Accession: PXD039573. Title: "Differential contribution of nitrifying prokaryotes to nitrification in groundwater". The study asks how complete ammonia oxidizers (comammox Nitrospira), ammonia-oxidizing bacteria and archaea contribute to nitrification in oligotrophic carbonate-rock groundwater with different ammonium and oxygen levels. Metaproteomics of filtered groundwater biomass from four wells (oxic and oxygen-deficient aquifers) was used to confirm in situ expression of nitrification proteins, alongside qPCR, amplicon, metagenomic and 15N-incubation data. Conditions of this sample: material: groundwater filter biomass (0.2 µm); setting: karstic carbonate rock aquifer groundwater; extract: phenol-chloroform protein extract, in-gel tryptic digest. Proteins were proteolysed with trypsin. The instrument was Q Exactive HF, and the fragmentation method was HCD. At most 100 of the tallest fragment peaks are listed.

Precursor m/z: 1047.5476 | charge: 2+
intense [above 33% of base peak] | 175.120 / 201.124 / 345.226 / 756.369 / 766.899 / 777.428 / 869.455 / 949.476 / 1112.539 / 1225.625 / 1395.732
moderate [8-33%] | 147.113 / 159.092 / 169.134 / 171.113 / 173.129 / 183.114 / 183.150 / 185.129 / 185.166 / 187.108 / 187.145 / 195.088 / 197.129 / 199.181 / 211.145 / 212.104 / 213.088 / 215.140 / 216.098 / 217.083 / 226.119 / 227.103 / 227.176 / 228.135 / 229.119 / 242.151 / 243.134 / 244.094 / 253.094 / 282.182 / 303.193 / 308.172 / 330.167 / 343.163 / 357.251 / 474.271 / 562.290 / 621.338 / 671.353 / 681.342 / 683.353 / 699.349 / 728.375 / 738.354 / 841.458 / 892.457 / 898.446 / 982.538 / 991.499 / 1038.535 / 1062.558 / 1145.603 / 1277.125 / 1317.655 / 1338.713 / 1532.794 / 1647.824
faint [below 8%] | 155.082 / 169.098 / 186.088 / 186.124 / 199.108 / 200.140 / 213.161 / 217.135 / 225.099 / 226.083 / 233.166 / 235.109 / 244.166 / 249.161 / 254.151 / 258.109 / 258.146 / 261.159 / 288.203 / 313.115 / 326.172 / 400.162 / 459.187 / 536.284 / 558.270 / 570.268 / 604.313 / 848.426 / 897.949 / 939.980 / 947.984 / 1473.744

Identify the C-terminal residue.
Arginine, written R.

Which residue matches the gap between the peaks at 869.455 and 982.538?
A gap of 113.083 fits leucine or isoleucine (L/I), residue mass 113.084.

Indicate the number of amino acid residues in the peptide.
19 residues long.

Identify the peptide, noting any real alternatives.
ISVFDHGLLYGDGVFEGIR, probability 0.90

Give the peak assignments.
int. SV-H2O at 169.098 | int. GL at 171.113 | a2 at 173.129 | y1 at 175.120 | b2-H2O at 183.114 | int. SV at 187.108 | int. HG at 195.088 | int. LL-CO at 199.181 | b2 at 201.124 | int. DH-CO at 225.099 | int. LL at 227.176 | int. DH at 253.094 | b3-H2O at 282.182 | y2 at 288.203 | int. HGL at 308.172 | y3 at 345.226 | int. FDH at 400.162 | y4 at 474.271 | b5 at 562.290 | y5-NH3 at 604.313 | y5 at 621.338 | a6 at 671.353 | b6-H2O at 681.342 | b6 at 699.349 | b14-H2O++ at 728.375 | b7-H2O at 738.354 | b7 at 756.369 | y14++ at 766.899 | y7 at 777.428 | a8 at 841.458 | b8 at 869.455 | y8 at 892.457 | y16++ at 897.949 | y16++ M+1 at 898.446 | y9 at 949.476 | b9 at 982.538 | p-H2O++ at 1038.535 | y10 at 1112.539 | b10 at 1145.603 | y11 at 1225.625 | b12 at 1317.655 | y12 at 1338.713 | y13 at 1395.732 | b14 at 1473.744 | y14 at 1532.794 | y15 at 1647.824

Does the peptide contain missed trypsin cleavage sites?
There are none.

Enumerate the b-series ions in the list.
b2, b5, b6, b7, b8, b9, b10, b12 and b14.